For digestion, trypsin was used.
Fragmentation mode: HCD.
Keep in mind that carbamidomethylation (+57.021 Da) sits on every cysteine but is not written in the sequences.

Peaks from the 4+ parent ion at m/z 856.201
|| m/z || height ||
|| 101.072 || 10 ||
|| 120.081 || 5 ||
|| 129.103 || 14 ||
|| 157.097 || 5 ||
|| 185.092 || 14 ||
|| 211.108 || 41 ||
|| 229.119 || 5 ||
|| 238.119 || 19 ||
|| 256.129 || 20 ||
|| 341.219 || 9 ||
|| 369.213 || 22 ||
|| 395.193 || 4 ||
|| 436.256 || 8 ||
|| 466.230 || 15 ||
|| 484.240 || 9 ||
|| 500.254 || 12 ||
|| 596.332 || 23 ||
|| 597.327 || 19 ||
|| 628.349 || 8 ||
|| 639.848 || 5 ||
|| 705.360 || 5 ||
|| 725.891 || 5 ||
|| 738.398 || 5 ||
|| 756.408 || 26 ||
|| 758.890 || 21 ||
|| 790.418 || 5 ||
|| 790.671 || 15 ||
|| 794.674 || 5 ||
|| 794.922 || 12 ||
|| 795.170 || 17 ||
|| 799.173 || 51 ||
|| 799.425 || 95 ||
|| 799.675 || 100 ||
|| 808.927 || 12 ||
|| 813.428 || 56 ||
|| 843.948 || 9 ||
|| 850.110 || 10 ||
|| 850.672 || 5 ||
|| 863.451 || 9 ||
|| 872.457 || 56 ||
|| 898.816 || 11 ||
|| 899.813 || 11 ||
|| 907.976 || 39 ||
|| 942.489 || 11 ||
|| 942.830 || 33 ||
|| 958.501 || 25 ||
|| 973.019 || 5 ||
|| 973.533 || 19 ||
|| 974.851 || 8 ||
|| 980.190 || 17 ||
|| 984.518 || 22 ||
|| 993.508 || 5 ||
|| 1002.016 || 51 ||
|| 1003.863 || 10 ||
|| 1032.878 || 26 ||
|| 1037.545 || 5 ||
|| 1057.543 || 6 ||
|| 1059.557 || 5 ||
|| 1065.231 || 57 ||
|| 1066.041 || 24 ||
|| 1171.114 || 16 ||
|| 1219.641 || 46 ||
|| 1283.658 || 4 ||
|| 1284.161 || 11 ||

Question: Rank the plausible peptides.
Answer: [Acetyl]-SVPSALMKQPPIQSTAGAVPVRNEKGEISMEK
Confidence: 0.99

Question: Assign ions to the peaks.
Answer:
ion	m/z
Q immonium	101.072
y1-H2O	129.103
PS-CO internal	157.097
PS internal	185.092
b2-H2O	211.108
b2	229.119
PSA-H2O internal	238.119
PSA internal	256.129
PSAL internal	369.213
b4-H2O	395.193
QPPI internal	436.256
b5-H2O	466.230
b5	484.240
PSALM internal	500.254
b6	597.327
PSALMK internal	628.349
y13^2+	758.890
y30^4+	799.173
y14-H2O^2+	799.425
y23^3+	813.428
y15^2+	843.948
y16-H2O^2+	863.451
y16^2+	872.457
y25^3+	898.816
y17^2+	907.976
y26^3+	942.489
y26^3+ 13C	942.830
y18^2+	958.501
y27^3+	980.190
b9	984.518
y28^3+	1003.863
y29^3+	1032.878
y30^3+	1065.231
y20^2+	1066.041
y22^2+	1171.114
y23^2+	1219.641
y24^2+	1283.658
y24^2+ 13C	1284.161